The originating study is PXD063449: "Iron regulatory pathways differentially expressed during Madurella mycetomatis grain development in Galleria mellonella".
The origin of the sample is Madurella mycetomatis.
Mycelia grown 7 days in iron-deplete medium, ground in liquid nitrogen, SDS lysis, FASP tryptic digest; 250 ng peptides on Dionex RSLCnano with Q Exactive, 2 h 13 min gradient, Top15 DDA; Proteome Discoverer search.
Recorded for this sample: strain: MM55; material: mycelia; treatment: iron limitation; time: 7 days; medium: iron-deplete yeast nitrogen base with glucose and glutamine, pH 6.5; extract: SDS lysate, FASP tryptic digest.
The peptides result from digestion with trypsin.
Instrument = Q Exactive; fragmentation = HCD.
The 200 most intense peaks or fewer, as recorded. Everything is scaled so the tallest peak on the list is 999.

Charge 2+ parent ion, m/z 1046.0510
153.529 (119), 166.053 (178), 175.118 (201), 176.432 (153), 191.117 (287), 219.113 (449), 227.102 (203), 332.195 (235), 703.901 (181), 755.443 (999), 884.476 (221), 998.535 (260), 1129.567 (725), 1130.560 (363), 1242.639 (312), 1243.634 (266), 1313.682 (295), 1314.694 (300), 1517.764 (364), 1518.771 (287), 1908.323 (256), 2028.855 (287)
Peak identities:
- 175.118: y1 +R
- 755.443: y6
- 884.476: y7 +E
- 998.535: y8 +N
- 1129.567: y9 +M
- 1242.639: y10 +I
- 1313.682: y11 +A
- 1517.764: y13 +GF
- 219.113: b2 +AF
- 332.195: b3 +I
- 191.117: a2
- 227.102: internal EP
- 1243.634: y10 iso1
- 1314.694: y11 iso1
- 1518.771: y13 iso1
Best candidate: AFILEGFAIMNEPELQIR
Probability correct: 0.99
PTMs: none; Matched intensity: 78%; Cleavages seen: 10 of 17; Source protein: V-type proton ATPase subunit E (MMYC01_210059, A0A175VQJ7); Location: 122-139; Protein's organism: Madurella mycetomatis; Precursor neutral mass: 2090.087 Da; Order not shown by the fragments: A1-F2, L4-E5, G6-F7, P13-I17